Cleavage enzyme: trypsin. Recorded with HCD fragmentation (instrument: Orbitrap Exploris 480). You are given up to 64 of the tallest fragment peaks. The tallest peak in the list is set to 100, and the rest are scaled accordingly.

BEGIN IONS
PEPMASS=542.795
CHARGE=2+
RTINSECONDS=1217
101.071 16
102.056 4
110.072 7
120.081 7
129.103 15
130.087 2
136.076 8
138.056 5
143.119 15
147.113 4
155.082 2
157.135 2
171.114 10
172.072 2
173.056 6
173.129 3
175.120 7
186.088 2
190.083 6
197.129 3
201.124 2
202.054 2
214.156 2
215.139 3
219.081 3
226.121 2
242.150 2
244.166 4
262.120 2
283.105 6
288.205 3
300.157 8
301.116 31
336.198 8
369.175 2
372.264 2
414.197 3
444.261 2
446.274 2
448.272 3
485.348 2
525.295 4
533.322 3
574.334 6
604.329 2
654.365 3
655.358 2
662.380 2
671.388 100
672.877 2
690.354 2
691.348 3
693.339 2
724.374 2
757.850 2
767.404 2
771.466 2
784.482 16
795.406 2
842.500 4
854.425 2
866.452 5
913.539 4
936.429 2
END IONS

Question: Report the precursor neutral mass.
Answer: With 1.00728 as the proton mass, (m/z − 1.00728) × 2 = 1083.575 Da.

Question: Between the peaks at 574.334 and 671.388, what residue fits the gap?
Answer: They sit 97.054 apart, and that matches proline (P) (residue mass 97.053).

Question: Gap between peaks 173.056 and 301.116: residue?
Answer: A residue mass of 128.059, that of glutamine (Q), matches the observed gap of 128.060.

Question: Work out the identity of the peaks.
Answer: 175.120 (y1+) | 446.274 (y4+) | 574.334 (y6+) | 671.388 (y7+) | 336.198 (y7++) | 173.056 (b2+) | 301.116 (b3+) | 414.197 (b4+) | 654.365 (y7-NH3+) | 283.105 (b3-H2O+) | 155.082 (PG internal) | 186.088 (GQ internal) | 214.156 (QL-CO internal) | 226.121 (PGA internal) | 242.150 (QL internal) | 101.071 (imm(Q))

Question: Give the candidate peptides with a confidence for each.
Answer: DGQLPGALASR
Certainty: near certain, 99%
Probable second peptide in the scan: GLELGEIKPK, charge 2, m/z 542.33; its peaks: 147.113 (y1+) | 171.114 (b2+) | 244.166 (y2+) | 300.157 (b3+) | 372.264 (y3+) | 485.348 (y4+) | 913.539 (y8+)